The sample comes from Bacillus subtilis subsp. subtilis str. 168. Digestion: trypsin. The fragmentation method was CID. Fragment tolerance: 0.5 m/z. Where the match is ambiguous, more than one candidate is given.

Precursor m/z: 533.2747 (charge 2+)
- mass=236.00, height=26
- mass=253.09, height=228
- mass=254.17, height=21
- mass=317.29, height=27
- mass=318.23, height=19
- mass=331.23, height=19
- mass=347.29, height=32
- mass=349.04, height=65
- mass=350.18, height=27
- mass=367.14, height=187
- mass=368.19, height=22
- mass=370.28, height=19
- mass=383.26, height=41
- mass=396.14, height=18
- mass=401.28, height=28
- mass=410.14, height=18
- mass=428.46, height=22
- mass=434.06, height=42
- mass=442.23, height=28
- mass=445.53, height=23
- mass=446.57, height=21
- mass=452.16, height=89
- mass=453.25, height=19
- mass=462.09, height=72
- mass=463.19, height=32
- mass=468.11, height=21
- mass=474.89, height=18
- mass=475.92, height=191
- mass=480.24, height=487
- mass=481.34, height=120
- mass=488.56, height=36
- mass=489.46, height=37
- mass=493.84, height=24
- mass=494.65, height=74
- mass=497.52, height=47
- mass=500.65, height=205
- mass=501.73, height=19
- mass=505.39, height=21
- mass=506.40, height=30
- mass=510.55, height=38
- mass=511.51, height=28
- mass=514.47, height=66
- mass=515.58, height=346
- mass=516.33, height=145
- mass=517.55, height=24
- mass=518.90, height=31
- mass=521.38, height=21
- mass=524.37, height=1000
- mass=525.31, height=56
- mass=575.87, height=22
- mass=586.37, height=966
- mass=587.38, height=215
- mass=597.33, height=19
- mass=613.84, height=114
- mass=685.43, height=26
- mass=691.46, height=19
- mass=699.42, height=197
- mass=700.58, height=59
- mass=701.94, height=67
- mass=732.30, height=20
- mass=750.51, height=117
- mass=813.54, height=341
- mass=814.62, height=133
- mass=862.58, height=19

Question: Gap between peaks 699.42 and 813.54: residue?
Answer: The gap equals 114.12 and corresponds to asparagine (N), which has a residue mass of 114.04.

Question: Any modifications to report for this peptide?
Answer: Negative.

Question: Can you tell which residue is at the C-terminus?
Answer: R = arginine.

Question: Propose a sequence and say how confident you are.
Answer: DHNIPTVNR
Chance of being right: 0.99
Other possibilities: none found

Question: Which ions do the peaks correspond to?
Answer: p-H2O^2+ 524.37; y(5) 586.37; b(4) 480.24; y(7) 813.54; b(2) 253.09; y(5) isotope 587.38; y(6) 699.42; y(8)^2+ 475.92; b(3) 367.14; y(7) isotope 814.62; b(4) isotope 481.34; b(3)-H2O 349.04; y(6) isotope 700.58; b(3) isotope 368.19; y(3)-H2O 370.28

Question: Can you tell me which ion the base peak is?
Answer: The peak at m/z 524.37 is assigned to p-H2O^2+, which represents the whole peptide after loss of water.

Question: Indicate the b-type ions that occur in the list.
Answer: b2, b3 and b4.

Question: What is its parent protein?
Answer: 3-isopropylmalate dehydratase large subunit (leuC, P80858), residues 63 to 71.